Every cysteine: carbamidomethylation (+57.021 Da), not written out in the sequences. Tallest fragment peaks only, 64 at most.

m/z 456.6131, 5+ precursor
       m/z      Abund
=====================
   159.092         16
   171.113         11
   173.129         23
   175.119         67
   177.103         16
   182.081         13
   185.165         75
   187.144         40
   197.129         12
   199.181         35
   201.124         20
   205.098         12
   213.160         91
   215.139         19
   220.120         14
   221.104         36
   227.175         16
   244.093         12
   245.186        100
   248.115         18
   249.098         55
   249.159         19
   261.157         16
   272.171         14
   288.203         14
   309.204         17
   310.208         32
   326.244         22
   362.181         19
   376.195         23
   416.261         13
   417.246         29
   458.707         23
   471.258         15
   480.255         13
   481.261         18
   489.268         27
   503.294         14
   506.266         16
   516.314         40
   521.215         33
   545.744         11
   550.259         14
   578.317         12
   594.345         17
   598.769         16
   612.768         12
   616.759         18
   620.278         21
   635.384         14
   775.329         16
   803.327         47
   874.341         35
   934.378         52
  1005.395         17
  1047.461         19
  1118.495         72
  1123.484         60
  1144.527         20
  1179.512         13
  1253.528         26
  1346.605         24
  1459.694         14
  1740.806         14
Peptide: unknown
Neutral mass: 2278.029 Da

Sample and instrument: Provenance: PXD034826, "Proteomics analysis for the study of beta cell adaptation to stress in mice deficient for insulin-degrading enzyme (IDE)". The sample was sourced from Mus musculus. Sample conditions: strain: NOD; material: pancreatic islets. Proteins were proteolysed with trypsin. Instrument = timsTOF. These are deconvoluted peaks, so an ion of higher charge, the precursor included, can appear at its 1+ m/z.